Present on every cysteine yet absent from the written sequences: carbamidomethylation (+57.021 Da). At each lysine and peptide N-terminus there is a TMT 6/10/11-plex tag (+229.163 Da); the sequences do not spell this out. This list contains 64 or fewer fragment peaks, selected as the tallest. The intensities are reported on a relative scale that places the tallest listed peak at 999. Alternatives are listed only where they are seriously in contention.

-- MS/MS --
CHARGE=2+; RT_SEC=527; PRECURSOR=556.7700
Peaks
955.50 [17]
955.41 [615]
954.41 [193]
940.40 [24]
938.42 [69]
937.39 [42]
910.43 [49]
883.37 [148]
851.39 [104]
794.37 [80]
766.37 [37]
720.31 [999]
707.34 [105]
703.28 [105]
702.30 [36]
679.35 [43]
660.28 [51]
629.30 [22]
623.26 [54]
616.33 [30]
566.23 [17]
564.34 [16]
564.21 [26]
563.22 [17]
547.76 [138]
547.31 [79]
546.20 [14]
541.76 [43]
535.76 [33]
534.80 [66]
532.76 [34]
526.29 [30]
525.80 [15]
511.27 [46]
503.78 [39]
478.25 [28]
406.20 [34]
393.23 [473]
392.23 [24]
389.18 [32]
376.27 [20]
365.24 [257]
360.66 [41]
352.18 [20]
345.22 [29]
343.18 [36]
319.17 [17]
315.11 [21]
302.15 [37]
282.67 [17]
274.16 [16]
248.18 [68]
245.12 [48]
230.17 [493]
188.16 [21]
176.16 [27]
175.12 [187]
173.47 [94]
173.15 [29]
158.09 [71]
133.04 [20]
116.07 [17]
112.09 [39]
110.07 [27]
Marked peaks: [(175.12, "y1 +R"), (319.17, "y3 +GS"), (406.20, "y4 +S"), (566.23, "y5 +C"), (623.26, "y6 +G"), (720.31, "y7 +P"), (360.66, "y7^2"), (393.23, "b1 +Y"), (547.31, "b3 +PG"), (707.34, "b4 +C"), (794.37, "b5 +S"), (851.39, "b6 +G"), (938.42, "b7 +S"), (158.09, "y1-NH3"), (245.12, "y2-NH3"), (302.15, "y3-NH3"), (389.18, "y4-NH3"), (702.30, "y7-H2O"), (703.28, "y7-NH3"), (365.24, "a1"), (679.35, "a4"), (766.37, "a5"), (910.43, "a7"), (547.76, "p-H2O^2"), (315.11, "internal PGC"), (546.20, "internal PGCSGS"), (112.09, "immonium R-NH3"), (133.04, "immonium C(cam)"), (230.17, "intact tag")]
Peptide: YPGCSGSR (very high)
Modifications: only the fixed ones
Formula: C43[13C]4H74N13[15N]O15S
Share of listed intensity explained: 65%
Bond coverage: 7 of 7
Measured neutral mass: 1111.525 Da
Order not fixed by the main ion series: none

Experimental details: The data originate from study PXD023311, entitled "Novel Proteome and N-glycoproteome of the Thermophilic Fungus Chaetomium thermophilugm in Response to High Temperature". Sample: Thermochaetoides thermophila. Recorded for this sample: strain: CGMCC 3.17990; material: mycelium; medium: CCM medium; time: 3 days growth; temperature: 30, 50 and 55 °C mixed in one TMT set; fraction: 13. The protein sample was treated with trypsin for digestion. The peptide ions were fragmented by HCD; the mass spectrometer was Q Exactive Plus.